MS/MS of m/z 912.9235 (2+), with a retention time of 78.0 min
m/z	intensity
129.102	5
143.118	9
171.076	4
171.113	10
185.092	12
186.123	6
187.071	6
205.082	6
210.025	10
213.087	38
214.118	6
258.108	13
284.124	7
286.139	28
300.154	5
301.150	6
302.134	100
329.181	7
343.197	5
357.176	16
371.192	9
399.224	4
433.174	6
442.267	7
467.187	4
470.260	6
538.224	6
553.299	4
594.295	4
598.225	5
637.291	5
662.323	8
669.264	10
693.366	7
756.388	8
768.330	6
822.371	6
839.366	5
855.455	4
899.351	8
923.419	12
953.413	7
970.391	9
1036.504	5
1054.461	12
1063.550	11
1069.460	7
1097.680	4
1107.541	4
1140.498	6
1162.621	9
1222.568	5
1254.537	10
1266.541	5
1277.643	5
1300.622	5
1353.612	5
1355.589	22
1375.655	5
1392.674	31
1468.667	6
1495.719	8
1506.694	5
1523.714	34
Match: VADALTNAVAHVDDMPN(+0.98)A
Probability: 0.99
Molecular formula: C76H121N21O29S | Theoretical neutral mass: 1823.8360 Da | Precursor mass error: -1.9 ppm | Share of listed intensity explained: 74% | Backbone bonds with an ion: 15 of 17 | From protein: Hemoglobin subunit alpha (HBA1, P69905) | Residues: 63-80 | Species: Homo sapiens | Order not fixed by the main ion series: V1-A2, N17-A18
Annotated peaks: 143.118 a(2); 171.113 b(2); 185.092 int. PN(+0.98)-CO; 187.071 y(2)-H2O; 205.082 y(2); 213.087 int. PN(+0.98); 258.108 int. ADA; 284.124 y(3)-H2O; 286.139 b(3); 300.154 int. DAL; 302.134 y(3); 329.181 a(4); 357.176 b(4); 371.192 int. ADAL; 433.174 y(4); 442.267 a(5); 467.187 int. HVDD; 470.260 b(5); 553.299 b(6)-H2O; 756.388 b(8); 855.455 b(9); 899.351 y(8); 970.391 y(9); 1063.550 b(11); 1069.460 y(10); 1140.498 y(11); 1162.621 b(12); 1254.537 y(12); 1277.643 b(13); 1355.589 y(13); 1375.655 b(14)-NH3; 1392.674 b(14); 1468.667 y(14); 1495.719 a(15); 1506.694 b(15)-NH3; 1523.714 b(15)

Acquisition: The biological source of the sample is Homo sapiens. Sample details: material: lung tissue; clinical group: adjacent non-malignant lung tissue; method: nanoLC-MS/MS, Q Exactive Plus, data-dependent, label-free. Tandem mass spectra were obtained by HCD.